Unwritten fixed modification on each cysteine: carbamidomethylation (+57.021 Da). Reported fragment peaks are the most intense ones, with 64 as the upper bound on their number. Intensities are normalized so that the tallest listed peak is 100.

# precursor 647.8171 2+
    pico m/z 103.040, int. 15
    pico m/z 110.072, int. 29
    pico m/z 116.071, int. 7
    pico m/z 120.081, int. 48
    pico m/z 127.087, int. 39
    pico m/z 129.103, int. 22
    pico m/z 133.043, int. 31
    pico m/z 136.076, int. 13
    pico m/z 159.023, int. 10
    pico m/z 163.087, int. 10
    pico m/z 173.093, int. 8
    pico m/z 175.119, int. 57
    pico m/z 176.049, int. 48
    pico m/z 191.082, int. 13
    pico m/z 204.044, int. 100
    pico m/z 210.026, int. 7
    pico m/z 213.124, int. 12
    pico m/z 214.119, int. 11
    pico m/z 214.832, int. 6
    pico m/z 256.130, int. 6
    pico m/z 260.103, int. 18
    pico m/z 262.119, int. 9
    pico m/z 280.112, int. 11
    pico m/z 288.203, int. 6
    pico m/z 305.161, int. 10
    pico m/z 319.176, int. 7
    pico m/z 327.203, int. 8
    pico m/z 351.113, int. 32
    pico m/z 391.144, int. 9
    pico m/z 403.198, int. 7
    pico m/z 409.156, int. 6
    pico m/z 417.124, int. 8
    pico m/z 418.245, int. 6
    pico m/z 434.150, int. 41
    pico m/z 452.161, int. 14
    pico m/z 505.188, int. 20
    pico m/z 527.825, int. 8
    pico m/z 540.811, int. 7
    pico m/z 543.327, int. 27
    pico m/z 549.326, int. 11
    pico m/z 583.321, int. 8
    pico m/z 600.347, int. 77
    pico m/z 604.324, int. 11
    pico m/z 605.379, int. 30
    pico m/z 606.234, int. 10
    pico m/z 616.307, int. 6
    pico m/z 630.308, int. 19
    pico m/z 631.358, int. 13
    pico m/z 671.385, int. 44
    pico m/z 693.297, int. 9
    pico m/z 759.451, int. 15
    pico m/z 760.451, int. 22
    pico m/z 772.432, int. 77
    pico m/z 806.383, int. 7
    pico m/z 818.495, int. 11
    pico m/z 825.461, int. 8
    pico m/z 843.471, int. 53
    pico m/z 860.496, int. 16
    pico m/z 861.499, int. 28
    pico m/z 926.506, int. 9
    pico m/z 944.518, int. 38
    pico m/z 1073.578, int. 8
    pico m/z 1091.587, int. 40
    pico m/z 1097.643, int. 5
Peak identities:
175.12: y1 +R
288.20: y2 +L
543.33: y5 +PGT
600.35: y6 +G
671.39: y7 +A
772.43: y8 +T
843.47: y9 +A
944.52: y10 +T
1091.59: y11 +F
204.04: b1 +[Carbamyl]-C
351.11: b2 +F
452.16: b3 +T
583.32: y6-NH3
825.46: y9-H2O
926.51: y10-H2O
1073.58: y11-H2O
434.15: b3-H2O
505.19: b4-H2O
606.23: b5-H2O
176.05: a1
173.09: internal TA
256.13: internal PGT
120.08: imm. F
133.04: imm. C(cam)
Peptide matches:
1. [Carbamyl]-CFTATAGPGTLR [probable]
PTMs: carbamylation on the N-terminus; Molecular formula: C54H87N17O18S; Precursor mass error: +4.7 ppm; Explained intensity: 61%; Cleavages seen: 9 of 11; Taxon: Candidatus Nitrospira; Observed mass: 1293.620 Da

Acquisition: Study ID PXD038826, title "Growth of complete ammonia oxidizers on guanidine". This one is from Candidatus Nitrospira inopinata. Protease: trypsin. Fragmentation: HCD; instrument: Q Exactive HF.